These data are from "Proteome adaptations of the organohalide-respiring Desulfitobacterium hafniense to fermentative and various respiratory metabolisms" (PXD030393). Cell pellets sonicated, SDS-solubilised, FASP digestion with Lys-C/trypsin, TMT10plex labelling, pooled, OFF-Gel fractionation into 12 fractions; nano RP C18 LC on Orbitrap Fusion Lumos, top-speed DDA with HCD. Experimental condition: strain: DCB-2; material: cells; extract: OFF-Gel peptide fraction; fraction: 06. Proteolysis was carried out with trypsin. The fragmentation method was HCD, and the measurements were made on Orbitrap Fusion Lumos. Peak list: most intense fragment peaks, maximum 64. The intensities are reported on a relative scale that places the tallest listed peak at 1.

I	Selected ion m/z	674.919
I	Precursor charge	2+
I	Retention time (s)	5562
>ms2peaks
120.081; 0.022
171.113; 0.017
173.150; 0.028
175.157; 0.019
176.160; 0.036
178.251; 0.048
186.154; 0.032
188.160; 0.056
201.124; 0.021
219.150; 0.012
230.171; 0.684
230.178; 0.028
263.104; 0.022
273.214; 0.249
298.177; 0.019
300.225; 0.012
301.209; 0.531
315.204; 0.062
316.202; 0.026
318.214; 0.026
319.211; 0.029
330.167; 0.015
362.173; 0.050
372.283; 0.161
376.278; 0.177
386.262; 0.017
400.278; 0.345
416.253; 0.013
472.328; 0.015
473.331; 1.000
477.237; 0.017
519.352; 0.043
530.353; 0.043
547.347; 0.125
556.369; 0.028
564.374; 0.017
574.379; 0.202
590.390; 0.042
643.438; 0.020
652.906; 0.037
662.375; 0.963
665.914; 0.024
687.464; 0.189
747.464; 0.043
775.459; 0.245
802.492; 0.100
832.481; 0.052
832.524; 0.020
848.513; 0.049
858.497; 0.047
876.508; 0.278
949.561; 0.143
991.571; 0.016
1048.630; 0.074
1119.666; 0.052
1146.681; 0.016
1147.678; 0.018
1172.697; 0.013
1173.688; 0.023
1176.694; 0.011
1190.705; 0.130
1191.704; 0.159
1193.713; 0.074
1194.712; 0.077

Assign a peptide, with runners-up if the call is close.
1) [TMT6plex]-AVFDITPK[TMT6plex] (very strong, 99%)

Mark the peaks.
473.33 is y(2) | 662.38 is b(4) | 230.17 is tag ion | 301.21 is b(1) | 400.28 is b(2) | 876.51 is b(6) | 273.21 is a(1) | 775.46 is b(5) | 574.38 is y(3) | 687.46 is y(4) | 376.28 is y(1) | 372.28 is a(2) | 949.56 is y(6) | 547.35 is b(3) | 802.49 is y(5) | 1048.63 is y(7) | 362.17 is int. VFD | 848.51 is a(6) | 858.50 is b(6)-H2O | 519.35 is a(3) | 747.46 is a(5) | 556.37 is y(3)-H2O | 665.91 is precursor-H2O++ | 120.08 is Imm-F | 263.10 is int. FD | 477.24 is int. FDIT | 330.17 is int. DIT